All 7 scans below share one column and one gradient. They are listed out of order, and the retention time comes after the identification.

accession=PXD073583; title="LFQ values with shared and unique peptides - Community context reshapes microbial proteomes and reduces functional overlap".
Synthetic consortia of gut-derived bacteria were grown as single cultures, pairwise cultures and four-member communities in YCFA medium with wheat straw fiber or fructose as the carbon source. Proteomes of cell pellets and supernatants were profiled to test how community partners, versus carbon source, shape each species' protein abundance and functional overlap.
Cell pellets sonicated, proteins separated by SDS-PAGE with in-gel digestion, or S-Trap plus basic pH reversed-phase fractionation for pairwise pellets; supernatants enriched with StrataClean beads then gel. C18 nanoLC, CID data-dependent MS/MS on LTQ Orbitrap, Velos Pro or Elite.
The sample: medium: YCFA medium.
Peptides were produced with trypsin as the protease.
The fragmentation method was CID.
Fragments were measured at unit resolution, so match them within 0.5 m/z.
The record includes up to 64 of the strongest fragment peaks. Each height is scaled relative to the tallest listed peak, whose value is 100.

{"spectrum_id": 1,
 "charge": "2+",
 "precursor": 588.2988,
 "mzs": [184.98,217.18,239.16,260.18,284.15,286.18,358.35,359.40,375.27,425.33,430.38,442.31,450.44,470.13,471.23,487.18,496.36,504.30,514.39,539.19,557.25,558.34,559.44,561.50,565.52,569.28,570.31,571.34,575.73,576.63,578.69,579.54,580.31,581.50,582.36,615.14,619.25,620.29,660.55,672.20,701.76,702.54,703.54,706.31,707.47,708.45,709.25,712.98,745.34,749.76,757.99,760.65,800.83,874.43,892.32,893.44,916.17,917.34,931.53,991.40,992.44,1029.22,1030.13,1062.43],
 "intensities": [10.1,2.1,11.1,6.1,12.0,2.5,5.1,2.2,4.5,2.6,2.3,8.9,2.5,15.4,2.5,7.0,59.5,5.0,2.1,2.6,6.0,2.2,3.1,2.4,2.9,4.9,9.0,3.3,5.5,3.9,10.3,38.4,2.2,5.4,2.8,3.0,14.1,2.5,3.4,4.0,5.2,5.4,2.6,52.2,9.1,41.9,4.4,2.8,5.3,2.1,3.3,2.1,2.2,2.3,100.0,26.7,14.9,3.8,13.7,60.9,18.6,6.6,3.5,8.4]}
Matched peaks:
184.98  b2
260.18  y2
284.15  b3
375.27  y3
442.31  a4
470.13  b4
471.23  b4 isotope
496.36  y8 2+
504.30  y4
539.19  b5-H2O
557.25  b5
558.34  b5 isotope
579.54  precursor-H2O 2+
619.25  y5
620.29  y5 isotope
672.20  b6
706.31  y6
707.47  y6 isotope
892.32  y7
893.44  y7 isotope
991.40  y8
992.44  y8 isotope
1062.43  y9
Proposed sequence: IAVWSDEDLK
ID confidence: 0.99
tR = 52.4 min

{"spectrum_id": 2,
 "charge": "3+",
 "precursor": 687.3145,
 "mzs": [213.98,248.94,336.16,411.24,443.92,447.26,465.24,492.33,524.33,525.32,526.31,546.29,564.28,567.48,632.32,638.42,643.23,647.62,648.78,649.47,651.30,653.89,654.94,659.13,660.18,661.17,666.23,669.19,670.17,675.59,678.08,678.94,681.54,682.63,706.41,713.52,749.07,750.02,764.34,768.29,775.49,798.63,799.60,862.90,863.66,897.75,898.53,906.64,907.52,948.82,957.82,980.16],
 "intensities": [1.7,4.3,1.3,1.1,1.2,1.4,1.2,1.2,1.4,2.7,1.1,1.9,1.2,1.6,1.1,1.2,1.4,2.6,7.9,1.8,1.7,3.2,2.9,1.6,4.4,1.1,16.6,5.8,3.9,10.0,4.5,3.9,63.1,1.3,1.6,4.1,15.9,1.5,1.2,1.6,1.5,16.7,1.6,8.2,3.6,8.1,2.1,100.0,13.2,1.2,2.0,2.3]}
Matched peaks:
248.94  b2
525.32  y4
526.31  y4 isotope
648.78  y10 2+
653.89  y16 3+
681.54  precursor-H2O 3+
713.52  y11 2+
749.07  y12 2+
798.63  y13 2+
862.90  y14 2+
897.75  y15-H2O 2+ or b15-H2O 2+
906.64  y15 2+
980.16  y16 2+
Proposed sequence: TM(+15.99)SEVAEYTEQHINYTK
ID confidence: 0.99
tR = 40.7 min

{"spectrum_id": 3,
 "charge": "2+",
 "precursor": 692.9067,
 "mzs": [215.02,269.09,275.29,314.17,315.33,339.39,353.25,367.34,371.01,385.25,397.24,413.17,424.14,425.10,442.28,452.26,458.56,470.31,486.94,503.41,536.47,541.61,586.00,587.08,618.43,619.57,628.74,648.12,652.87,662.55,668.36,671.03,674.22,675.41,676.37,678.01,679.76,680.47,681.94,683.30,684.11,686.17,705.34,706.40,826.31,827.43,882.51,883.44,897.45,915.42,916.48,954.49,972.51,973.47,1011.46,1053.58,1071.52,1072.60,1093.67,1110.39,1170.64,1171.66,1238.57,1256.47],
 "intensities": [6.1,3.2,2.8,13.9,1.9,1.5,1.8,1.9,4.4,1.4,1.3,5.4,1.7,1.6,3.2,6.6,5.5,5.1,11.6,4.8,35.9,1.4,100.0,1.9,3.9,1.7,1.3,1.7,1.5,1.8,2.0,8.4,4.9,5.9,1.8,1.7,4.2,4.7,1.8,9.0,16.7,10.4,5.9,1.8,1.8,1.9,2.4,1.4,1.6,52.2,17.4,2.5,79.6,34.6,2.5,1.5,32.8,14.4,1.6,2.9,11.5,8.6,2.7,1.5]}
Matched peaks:
215.02  b2
275.29  y2
314.17  b3
413.17  b4
442.28  a5
452.26  b5-H2O
470.31  b5
486.94  y9 2+
503.41  y4
536.47  y10 2+
586.00  y11 2+
618.43  y5
619.57  y5 isotope
680.47  b7
684.11  precursor-H2O 2+
705.34  y6
706.40  y6 isotope
882.51  b9
883.44  b9 isotope
915.42  y8
916.48  y8 isotope
954.49  y9-H2O
972.51  y9
973.47  y9 isotope
1011.46  b10
1071.52  y10
1072.60  y10 isotope
1170.64  y11
1171.66  y11 isotope
1238.57  b12
Proposed sequence: TIVVGPISDEVKK
ID confidence: 0.99
tR = 40.2 min

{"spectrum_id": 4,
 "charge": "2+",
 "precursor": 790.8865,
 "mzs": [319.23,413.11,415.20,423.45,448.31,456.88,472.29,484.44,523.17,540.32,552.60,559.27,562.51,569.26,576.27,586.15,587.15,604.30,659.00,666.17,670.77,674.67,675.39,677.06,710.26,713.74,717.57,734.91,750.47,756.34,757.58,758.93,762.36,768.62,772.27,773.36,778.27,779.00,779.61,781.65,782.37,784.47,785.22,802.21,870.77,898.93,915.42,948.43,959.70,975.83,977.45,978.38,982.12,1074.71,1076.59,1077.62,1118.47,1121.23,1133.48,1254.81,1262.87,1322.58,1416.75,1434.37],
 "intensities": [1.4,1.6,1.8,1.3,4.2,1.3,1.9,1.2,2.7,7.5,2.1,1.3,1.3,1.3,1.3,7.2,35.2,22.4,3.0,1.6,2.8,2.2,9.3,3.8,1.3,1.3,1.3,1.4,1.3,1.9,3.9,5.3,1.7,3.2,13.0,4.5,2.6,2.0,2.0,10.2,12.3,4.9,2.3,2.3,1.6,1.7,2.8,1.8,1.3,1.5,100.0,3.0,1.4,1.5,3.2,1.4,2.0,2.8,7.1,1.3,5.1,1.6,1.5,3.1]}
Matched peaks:
448.31  b4
586.15  b6-H2O
587.15  b6-NH3
604.30  b6
779.61  y6
781.65  precursor-H2O 2+
784.47  b8-H2O
785.22  b8-NH3
802.21  b8
915.42  b9
977.45  y8
978.38  y8 isotope
1076.59  y9
1077.62  y9 isotope
1133.48  y10
Proposed sequence: M(+15.99)GNEGVPTLNEYLK
ID confidence: 0.99
tR = 56.1 min

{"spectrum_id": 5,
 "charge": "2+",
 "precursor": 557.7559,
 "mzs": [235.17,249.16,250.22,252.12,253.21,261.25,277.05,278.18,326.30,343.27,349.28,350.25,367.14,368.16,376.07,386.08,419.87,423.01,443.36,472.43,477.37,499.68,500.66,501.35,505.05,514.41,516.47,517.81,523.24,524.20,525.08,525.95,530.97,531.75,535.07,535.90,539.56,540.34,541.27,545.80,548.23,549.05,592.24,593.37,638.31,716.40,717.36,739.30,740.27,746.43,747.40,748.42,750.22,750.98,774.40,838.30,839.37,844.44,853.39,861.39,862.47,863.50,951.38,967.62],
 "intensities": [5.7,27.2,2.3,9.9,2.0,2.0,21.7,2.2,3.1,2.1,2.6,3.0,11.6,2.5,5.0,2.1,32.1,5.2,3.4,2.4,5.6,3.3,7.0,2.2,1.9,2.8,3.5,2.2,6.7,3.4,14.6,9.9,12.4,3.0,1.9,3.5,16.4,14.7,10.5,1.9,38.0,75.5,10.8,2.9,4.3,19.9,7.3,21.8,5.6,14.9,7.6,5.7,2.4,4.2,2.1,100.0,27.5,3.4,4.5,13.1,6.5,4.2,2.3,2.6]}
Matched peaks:
249.16  a2
277.05  b2
419.87  y7 2+
523.24  b4
549.05  precursor-H2O 2+
592.24  y5
593.37  y5 isotope
638.31  b5
739.30  y6
740.27  y6 isotope
838.30  y7
839.37  y7 isotope
853.39  a7
Proposed sequence: YIVM(+15.99)DENSK
ID confidence: 0.95
tR = 23.3 min

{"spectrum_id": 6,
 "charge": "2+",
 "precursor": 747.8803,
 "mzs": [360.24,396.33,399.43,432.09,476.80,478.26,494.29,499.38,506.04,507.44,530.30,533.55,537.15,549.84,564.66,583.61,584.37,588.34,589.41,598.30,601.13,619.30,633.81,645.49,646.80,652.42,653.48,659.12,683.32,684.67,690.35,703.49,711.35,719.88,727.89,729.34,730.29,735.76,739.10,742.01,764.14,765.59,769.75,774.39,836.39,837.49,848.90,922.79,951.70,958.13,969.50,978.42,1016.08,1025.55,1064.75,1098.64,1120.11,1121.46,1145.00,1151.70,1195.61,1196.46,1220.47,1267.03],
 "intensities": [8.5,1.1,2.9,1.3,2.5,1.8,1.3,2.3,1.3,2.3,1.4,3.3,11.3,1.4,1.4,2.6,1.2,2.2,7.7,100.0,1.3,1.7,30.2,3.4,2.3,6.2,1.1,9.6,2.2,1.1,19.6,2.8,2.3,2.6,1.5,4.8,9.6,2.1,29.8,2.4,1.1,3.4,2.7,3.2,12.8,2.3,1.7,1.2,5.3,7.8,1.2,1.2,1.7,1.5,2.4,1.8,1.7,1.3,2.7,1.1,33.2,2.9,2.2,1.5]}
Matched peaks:
537.15  y4
598.30  y10 2+
633.81  y11 2+
652.42  y5
653.48  y5 isotope
659.12  b6
690.35  y12 2+
730.29  b7
739.10  precursor-H2O 2+
836.39  y7
837.49  y7 isotope
1195.61  y10
1196.46  y10 isotope
1220.47  b11
Proposed sequence: DLAPFDAIDDFKK
ID confidence: 0.99
tR = 70.3 min

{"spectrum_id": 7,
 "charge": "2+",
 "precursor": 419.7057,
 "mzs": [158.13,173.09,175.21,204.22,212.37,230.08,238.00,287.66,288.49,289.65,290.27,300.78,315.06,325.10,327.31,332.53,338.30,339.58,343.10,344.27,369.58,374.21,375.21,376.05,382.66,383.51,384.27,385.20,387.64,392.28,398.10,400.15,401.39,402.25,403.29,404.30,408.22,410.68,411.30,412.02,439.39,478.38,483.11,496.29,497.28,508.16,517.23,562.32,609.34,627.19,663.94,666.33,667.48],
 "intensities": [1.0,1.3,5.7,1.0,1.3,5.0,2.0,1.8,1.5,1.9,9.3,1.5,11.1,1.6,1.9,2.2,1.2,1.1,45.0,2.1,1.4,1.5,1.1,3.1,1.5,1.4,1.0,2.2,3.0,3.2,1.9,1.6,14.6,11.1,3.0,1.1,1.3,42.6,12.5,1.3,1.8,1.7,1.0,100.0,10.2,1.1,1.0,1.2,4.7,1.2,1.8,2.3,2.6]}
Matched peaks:
175.21  y1
230.08  b3
343.10  b4
410.68  precursor-H2O 2+
496.29  y4
497.28  y4 isotope
609.34  y5
666.33  y6
Proposed sequence: DGGIGTYR
ID confidence: 0.99
tR = 26.5 min